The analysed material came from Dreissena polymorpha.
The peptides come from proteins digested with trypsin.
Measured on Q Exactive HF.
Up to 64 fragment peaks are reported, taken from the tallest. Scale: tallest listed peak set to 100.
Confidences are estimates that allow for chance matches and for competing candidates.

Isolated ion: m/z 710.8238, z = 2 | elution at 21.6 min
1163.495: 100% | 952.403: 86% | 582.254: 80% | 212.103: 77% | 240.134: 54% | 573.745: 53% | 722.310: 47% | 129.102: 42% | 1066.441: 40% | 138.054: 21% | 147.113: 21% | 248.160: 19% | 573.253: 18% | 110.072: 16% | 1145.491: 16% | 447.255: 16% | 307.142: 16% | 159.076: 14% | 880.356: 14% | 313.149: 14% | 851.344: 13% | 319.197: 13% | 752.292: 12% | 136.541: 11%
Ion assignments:
ion	m/z
y1	147.113
y2	248.160
y3	319.197
y4	447.255
y6	722.310
y7	851.344
y8	952.403
y9	1066.441
y10	1163.495
y10²⁺	582.254
b2	159.076
y1-H2O	129.102
y10-H2O	1145.491
y10-H2O²⁺	573.253
y10-NH3²⁺	573.745
b3-H2O	240.134
internal PN	212.103
internal PNT	313.149
Match: GTVPNTEC[Carbamidomethyl]DQATK, 99%
Monoisotopic mass: 1419.6300 Da; Precursor error: +2.1 ppm; Protein match: Uncharacterized protein (DPMN_129151, A0A9D4H0P7); Protein positions: 36-48; Species: Dreissena polymorpha